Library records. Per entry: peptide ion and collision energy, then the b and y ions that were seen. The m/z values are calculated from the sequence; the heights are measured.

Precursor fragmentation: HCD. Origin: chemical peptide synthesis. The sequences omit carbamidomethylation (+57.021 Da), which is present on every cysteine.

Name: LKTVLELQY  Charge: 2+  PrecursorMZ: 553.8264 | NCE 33
  mz=925.572; h=0.21; annotation=b8
  mz=865.467; h=0.06; annotation=y7
  mz=797.513; h=0.35; annotation=b7
  mz=684.429; h=0.69; annotation=b6
  mz=555.386; h=0.20; annotation=b5
  mz=442.302; h=0.18; annotation=b4
  mz=423.224; h=0.06; annotation=y3
  mz=399.260; h=0.05; annotation=b7++
  mz=343.234; h=0.07; annotation=b3
  mz=310.140; h=0.16; annotation=y2
  mz=242.186; h=0.18; annotation=b2
  mz=182.081; h=1.00; annotation=y1

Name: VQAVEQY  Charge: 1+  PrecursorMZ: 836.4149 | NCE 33
  mz=655.341; h=0.03; annotation=b6
  mz=538.251; h=0.05; annotation=y4
  mz=527.282; h=0.07; annotation=b5
  mz=439.182; h=0.03; annotation=y3
  mz=398.240; h=0.15; annotation=b4
  mz=310.140; h=0.09; annotation=y2
  mz=299.171; h=1.00; annotation=b3
  mz=228.134; h=0.59; annotation=b2
  mz=182.081; h=0.10; annotation=y1

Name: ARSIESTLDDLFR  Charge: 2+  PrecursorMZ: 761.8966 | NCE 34
  mz=1348.674; h=0.08; annotation=b12
  mz=1295.648; h=0.24; annotation=y11
  mz=1208.616; h=0.07; annotation=y10
  mz=1201.606; h=0.12; annotation=b11
  mz=1095.532; h=0.19; annotation=y9
  mz=1088.522; h=0.70; annotation=b10
  mz=973.495; h=0.43; annotation=b9
  mz=966.489; h=0.29; annotation=y8
  mz=879.457; h=0.09; annotation=y7
  mz=858.468; h=0.05; annotation=b8
  mz=778.409; h=0.07; annotation=y6
  mz=745.384; h=0.09; annotation=b7
  mz=726.378; h=0.04; annotation=y12++
  mz=665.325; h=0.07; annotation=y5
  mz=644.336; h=0.03; annotation=b6
  mz=557.304; h=0.21; annotation=b5
  mz=550.298; h=0.67; annotation=y4
  mz=544.765; h=0.05; annotation=b10++
  mz=487.251; h=0.02; annotation=b9++
  mz=435.271; h=1.00; annotation=y3
  mz=428.262; h=0.03; annotation=b4
  mz=322.187; h=0.08; annotation=y2
  mz=315.178; h=0.07; annotation=b3
  mz=228.146; h=0.16; annotation=b2
  mz=175.119; h=0.51; annotation=y1

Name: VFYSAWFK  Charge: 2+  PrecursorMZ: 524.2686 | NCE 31
  mz=948.461; h=0.26; annotation=y7
  mz=801.393; h=1.00; annotation=y6
  mz=638.330; h=0.28; annotation=y5
  mz=551.298; h=0.07; annotation=y4
  mz=480.261; h=0.07; annotation=y3
  mz=474.734; h=0.02; annotation=y7++
  mz=410.207; h=0.01; annotation=b3
  mz=401.200; h=0.02; annotation=y6++
  mz=294.181; h=0.12; annotation=y2
  mz=247.144; h=0.32; annotation=b2
  mz=147.113; h=0.03; annotation=y1

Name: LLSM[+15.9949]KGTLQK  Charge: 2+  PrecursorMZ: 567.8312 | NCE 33
  mz=1021.571; h=0.09; annotation=y9
  mz=988.550; h=0.03; annotation=b9
  mz=908.487; h=1.00; annotation=y8
  mz=860.491; h=0.09; annotation=b8
  mz=821.455; h=0.15; annotation=y7
  mz=747.407; h=0.11; annotation=b7
  mz=674.420; h=0.53; annotation=y6
  mz=646.359; h=0.02; annotation=b6
  mz=546.325; h=0.66; annotation=y5
  mz=511.289; h=0.56; annotation=y9++
  mz=489.303; h=0.11; annotation=y4
  mz=461.243; h=0.05; annotation=b4
  mz=454.747; h=0.82; annotation=y8++
  mz=411.231; h=0.15; annotation=y7++
  mz=388.255; h=0.11; annotation=y3
  mz=337.713; h=0.03; annotation=y6++
  mz=314.207; h=0.15; annotation=b3
  mz=275.171; h=0.17; annotation=y2
  mz=227.175; h=0.56; annotation=b2
  mz=147.113; h=0.51; annotation=y1

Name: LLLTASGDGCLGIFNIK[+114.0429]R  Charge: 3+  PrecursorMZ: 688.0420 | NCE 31
  mz=1621.812; h=0.01; annotation=y14
  mz=1550.774; h=0.03; annotation=y13
  mz=1463.742; h=0.04; annotation=y12
  mz=1406.721; h=0.03; annotation=y11
  mz=1291.694; h=0.09; annotation=y10
  mz=1234.672; h=0.05; annotation=y9
  mz=1158.582; h=0.03; annotation=b12
  mz=1074.642; h=0.24; annotation=y8
  mz=988.477; h=0.05; annotation=b10
  mz=975.017; h=0.02; annotation=y17++
  mz=961.558; h=0.81; annotation=y7
  mz=918.475; h=0.24; annotation=y16++
  mz=904.536; h=0.18; annotation=y6
  mz=861.933; h=0.31; annotation=y15++
  mz=828.446; h=0.02; annotation=b9
  mz=811.409; h=0.28; annotation=y14++
  mz=791.452; h=1.00; annotation=y5
  mz=775.891; h=0.30; annotation=y13++
  mz=771.425; h=0.02; annotation=b8
  mz=732.375; h=0.11; annotation=y12++
  mz=703.864; h=0.04; annotation=y11++
  mz=646.351; h=0.05; annotation=y10++
  mz=644.384; h=0.43; annotation=y4
  mz=617.840; h=0.02; annotation=y9++
  mz=537.825; h=0.03; annotation=y8++
  mz=530.341; h=0.16; annotation=y3
  mz=512.344; h=0.03; annotation=b5
  mz=481.283; h=0.03; annotation=y7++
  mz=441.307; h=0.07; annotation=b4
  mz=417.257; h=0.24; annotation=y2
  mz=396.230; h=0.07; annotation=y5++
  mz=340.259; h=0.10; annotation=b3
  mz=322.696; h=0.01; annotation=y4++
  mz=227.175; h=0.79; annotation=b2
  mz=175.119; h=0.19; annotation=y1